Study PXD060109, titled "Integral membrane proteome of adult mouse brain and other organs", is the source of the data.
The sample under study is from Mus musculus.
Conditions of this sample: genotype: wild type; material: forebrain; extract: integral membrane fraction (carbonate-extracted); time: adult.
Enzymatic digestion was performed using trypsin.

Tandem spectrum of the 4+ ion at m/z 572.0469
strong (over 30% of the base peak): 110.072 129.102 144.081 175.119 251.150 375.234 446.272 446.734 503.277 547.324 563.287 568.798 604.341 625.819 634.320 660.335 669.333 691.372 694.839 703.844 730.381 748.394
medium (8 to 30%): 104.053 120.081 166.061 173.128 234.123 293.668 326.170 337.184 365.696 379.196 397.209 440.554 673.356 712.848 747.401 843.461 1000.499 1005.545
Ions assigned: {"175.12": "y1", "375.23": "y3", "446.27": "y4", "547.32": "y5", "604.34": "y6", "691.37": "y7", "748.39": "y8", "251.15": "b2", "446.73": "b7^2", "1005.55": "b8", "503.28": "b8^2", "568.80": "b9^2", "625.82": "b10^2", "669.33": "b11^2", "712.85": "b12^2", "293.67": "y6-H2O^2", "673.36": "y7-H2O", "337.18": "y7-H2O^2", "730.38": "y8-H2O", "365.70": "y8-H2O^2", "843.46": "y9-H2O", "660.34": "b11-H2O^2", "703.84": "b12-H2O^2", "104.05": "M immonium", "110.07": "H immonium"}
First choice: IHDLREQLMNSSLGSGTASLR
Reliability: 99%
PTMs: none
Precursor mass error: -0.4 ppm
Cleavages seen: 14 of 20
Protein match: Disks large homolog 4 (Dlg4, Q62108)
Location: 404-424
Taxon: Mus musculus
Measured neutral mass: 2284.158 Da